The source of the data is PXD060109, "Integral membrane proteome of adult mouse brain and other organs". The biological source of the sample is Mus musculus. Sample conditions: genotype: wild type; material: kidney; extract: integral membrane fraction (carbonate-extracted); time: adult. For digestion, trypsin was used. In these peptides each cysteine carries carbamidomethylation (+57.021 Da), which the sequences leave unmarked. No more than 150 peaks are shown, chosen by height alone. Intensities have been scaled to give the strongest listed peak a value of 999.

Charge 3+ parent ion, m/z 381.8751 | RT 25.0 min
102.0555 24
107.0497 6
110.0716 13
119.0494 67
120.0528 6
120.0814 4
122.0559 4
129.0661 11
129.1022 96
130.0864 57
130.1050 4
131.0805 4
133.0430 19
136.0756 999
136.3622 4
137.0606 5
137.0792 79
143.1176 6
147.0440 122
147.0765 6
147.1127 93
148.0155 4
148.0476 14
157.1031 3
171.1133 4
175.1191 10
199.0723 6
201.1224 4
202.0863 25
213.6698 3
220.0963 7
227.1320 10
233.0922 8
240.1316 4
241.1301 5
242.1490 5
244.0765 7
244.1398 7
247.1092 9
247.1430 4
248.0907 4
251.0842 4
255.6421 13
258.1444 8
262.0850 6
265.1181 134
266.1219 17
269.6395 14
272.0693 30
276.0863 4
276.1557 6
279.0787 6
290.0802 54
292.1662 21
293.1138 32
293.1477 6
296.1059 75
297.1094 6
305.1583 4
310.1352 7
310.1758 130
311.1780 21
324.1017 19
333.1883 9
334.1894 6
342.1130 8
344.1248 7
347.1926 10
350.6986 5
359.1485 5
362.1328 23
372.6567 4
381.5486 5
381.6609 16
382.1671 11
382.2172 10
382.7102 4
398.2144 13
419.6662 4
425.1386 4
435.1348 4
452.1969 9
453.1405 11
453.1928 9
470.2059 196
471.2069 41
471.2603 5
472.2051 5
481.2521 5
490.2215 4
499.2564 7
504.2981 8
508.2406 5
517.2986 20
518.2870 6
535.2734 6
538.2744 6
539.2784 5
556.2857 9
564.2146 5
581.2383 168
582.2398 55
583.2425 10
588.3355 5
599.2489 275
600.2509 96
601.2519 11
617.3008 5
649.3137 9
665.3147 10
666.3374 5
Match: RSPGTGAGLAEK
Confidence in the match: highly likely
Could also be: none close
Calculated monoisotopic mass: 1142.6044 Da; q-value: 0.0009; Source protein: Gap junction beta-1 protein (Gjb1, P28230); Measured neutral mass: 1142.603 Da; Order not fixed by the main ion series: R1-S2, P3-G4, G8-L9
Assignments:
ion	m/z
y1	147.1127
y2	276.1557
y3	347.1926
y5	517.2986
y6	588.3355
b2	244.1398
b4	398.2144
b5	499.2564
b6	556.2857
y1-H2O	129.1022
y1-NH3	130.0864
y2-H2O	258.1444
b5-H2O	481.2521
b5-H2O++	241.1301
b6-H2O	538.2744
b6-H2O++	269.6395
b7-H2O++	305.1583
b8-H2O	666.3374
imm(E)	102.0555
y1-H2O iso1	130.1050
b6-H2O iso1	539.2784